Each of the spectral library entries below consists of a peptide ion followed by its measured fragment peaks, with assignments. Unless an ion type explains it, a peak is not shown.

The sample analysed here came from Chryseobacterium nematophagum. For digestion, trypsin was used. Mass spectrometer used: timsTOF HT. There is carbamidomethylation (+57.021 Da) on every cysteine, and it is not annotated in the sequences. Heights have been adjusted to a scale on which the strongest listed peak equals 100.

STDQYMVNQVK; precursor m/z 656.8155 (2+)
432.17 17 b4
488.28 54 y4
587.35 51 y5
718.39 100 y6
881.45 92 y7
992.50 27 y8-17
1124.54 40 y9
Estimated confidence: very high